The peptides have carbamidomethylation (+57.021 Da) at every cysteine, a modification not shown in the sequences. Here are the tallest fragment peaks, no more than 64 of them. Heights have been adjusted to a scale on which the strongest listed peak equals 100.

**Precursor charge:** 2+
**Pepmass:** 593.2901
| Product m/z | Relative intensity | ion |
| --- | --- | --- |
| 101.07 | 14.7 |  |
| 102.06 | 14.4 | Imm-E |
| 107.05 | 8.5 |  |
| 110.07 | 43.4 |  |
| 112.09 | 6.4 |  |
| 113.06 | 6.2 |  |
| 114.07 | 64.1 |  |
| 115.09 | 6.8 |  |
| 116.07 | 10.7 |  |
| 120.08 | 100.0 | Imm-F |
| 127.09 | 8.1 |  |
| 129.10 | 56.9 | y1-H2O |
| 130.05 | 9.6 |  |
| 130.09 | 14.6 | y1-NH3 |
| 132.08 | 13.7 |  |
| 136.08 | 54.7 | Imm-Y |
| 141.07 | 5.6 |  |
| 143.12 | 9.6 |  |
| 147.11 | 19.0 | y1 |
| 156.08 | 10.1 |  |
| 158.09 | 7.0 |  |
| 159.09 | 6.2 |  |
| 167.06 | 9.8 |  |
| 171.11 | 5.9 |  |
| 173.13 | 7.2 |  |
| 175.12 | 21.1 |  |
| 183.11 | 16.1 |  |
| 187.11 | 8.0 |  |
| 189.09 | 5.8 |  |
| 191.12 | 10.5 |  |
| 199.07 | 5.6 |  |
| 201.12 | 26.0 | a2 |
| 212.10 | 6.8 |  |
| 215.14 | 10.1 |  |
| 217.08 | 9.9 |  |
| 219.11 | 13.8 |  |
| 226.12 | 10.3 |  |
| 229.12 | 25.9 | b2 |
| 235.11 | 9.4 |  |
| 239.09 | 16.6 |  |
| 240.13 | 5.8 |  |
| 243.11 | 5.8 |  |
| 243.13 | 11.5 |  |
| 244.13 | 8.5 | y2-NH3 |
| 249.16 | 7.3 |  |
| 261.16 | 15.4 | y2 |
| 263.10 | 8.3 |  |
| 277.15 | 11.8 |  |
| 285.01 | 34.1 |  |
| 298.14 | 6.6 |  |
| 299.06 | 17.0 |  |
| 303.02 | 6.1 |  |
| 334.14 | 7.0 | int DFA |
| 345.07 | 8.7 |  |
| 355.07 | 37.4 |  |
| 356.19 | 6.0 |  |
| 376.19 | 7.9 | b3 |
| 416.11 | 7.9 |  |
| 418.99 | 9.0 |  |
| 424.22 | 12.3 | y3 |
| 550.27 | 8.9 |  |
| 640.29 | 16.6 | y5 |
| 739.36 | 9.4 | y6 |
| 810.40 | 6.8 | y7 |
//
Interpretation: LDFAVSEYNK [0.99]
Molecular formula: C54H80N12O18 | Theoretical neutral mass: 1184.5714 Da | Mass error: -4.8 ppm | Bonds covered: 7 of 9 | Neutral mass: 1184.566 Da | Cleavage: one end was not made by the enzyme | Stretches of unproven order: L1-D2, S6-E7

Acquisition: The sample was obtained from Rattus norvegicus. Sample details: method: nanoLC-MS/MS, data-dependent acquisition, label-free. The protein sample was treated with trypsin for digestion.